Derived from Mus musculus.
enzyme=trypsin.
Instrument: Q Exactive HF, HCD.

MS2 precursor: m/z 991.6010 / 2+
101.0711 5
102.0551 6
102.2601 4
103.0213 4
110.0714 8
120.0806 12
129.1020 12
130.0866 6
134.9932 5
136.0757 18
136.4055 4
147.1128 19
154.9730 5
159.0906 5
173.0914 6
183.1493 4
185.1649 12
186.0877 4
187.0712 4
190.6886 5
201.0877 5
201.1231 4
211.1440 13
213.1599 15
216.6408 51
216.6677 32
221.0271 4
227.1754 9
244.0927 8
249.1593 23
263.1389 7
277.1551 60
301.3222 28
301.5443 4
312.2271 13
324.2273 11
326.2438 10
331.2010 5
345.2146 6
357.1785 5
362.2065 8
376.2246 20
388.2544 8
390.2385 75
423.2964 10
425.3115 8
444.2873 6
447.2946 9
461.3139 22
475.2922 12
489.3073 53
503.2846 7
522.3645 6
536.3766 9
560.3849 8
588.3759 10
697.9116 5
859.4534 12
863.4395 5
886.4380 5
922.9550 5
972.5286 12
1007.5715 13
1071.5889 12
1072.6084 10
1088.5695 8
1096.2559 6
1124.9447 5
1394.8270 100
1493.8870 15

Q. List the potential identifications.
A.
  YILVVPLIVINELDGLAK, 99%

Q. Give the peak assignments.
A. immonium E 102.0551, y1-18 129.1020, y1-17 130.0866, immonium Y 136.0757, y1 147.1128, internal-PL-28 183.1493, internal-LV-28 185.1649, y2-17 201.1231, internal-PL 211.1440, internal-LV 213.1599, internal-IL 227.1754, internal-NE 244.0927, a2 249.1593, b2 277.1551, internal-LVV 312.2271, internal-PLI 324.2273, internal-ILV 326.2438, internal-INE 357.1785, y4 388.2544, b3 390.2385, internal-VPLI 423.2964, internal-ILVV 425.3115, a4 461.3139, b4 489.3073, y5 503.2846, internal-PLIVI 536.3766, a5 560.3849, b5 588.3759, y13^2+ 697.9116, y8 859.4534, y9 972.5286, y13 1394.8270, y14 1493.8870